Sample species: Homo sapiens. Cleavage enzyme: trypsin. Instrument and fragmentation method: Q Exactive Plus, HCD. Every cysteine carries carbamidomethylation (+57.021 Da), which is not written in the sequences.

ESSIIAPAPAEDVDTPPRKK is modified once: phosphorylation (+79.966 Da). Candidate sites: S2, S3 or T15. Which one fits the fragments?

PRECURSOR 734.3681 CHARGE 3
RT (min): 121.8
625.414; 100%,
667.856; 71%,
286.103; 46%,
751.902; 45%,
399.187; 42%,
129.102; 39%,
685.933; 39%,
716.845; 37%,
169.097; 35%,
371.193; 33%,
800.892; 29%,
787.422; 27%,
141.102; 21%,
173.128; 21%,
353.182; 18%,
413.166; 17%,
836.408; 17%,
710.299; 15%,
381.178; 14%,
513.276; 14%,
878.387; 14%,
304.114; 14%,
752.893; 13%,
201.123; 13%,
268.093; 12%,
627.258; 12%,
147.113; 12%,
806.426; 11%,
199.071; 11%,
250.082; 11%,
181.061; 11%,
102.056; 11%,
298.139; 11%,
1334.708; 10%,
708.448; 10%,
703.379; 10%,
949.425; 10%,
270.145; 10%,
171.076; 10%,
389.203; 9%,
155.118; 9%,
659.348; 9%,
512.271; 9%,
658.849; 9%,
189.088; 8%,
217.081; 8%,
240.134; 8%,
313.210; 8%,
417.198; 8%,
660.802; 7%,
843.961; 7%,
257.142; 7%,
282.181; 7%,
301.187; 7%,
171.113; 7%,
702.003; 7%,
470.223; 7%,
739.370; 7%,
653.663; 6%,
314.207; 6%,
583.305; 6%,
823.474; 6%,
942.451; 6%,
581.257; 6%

The peptide is ESSIIAPAPAEDVDT(ph)PPRKK, with the modification on T15. Placement on T15 fits y12(2+) at 716.845, y14(2+) at 800.892 and y15(2+) at 836.408; placement on S3 does not. The observation of y12(2+) at 716.845, y14(2+) at 800.892 and y15(2+) at 836.408 is consistent with T15 and inconsistent with S2.

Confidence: 99%
Ion assignments:
y5	625.414
y12-H3PO4(2+)	667.856
b3-H2O	286.103
y14-H3PO4(2+)	751.902
b4-H2O	399.187
y1-H2O	129.102
y12(2+)	716.845
int AP	169.097
y14(2+)	800.892
y15-H3PO4(2+)	787.422
int AP-CO	141.102
int SI-CO	173.128
int PAED	413.166
y15(2+)	836.408
b3	304.114
int SI	201.123
int PAEDVD	627.258
y1	147.113
y6	806.426
b2-H2O	199.071
a1	102.056
int PAE	298.139
y12-H3PO4	1334.708
y6-H3PO4	708.448
y13-H3PO4(2+)	703.379
a4	389.203
b5-H2O	512.271
a2	189.088
b2	217.081
int APA	240.134
y5(2+)	313.210
b4	417.198
y16-H3PO4(2+)	843.961
int IAP	282.181
int SII	314.207
b6-H2O	583.305
y7-H3PO4	823.474
int PAPAED	581.257